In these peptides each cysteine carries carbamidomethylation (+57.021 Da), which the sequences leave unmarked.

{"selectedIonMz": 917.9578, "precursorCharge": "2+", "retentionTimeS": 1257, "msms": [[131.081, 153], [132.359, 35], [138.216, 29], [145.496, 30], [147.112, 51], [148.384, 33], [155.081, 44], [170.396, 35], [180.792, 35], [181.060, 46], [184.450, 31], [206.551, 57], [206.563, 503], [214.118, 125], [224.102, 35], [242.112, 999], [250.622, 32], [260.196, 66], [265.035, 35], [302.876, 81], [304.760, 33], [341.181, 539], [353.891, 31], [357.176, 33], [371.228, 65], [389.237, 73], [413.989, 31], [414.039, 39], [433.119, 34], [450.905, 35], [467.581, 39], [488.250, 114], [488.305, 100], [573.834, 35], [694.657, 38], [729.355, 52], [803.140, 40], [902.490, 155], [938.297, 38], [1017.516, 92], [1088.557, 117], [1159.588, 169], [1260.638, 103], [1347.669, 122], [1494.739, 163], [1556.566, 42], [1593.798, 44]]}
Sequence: (+26)-SQVFSTAADGQTQVEIK
P(correct): 85%
Modified residues: an acetaldehyde adduct on the N-terminus
Theoretical neutral mass: 1833.9109 Da
Error: -5.3 ppm
Matched intensity: 67%
From protein: Stress-70 protein, mitochondrial (Hspa9, P38647)
Location: 469-485
Observed mass: 1833.901 Da
Fragment annotation:
147.11 y1
214.12 a2
224.10 b2-H2O
242.11 b2
260.20 y2
341.18 b3
357.18 QVE internal
371.23 y3-H2O
389.24 y3
488.25 b4
488.31 y4
729.36 b7-H2O
902.49 y8
1017.52 y9
1088.56 y10
1159.59 y11
1260.64 y12
1347.67 y13
1494.74 y14
1593.80 y15

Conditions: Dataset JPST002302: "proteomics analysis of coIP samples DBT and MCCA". The biological source of the sample is Mus musculus. Experimental condition: treatment: anti-DBT antibody pull-down. The proteins underwent trypsin digestion. Which instrument and fragmentation? Q Exactive and HCD.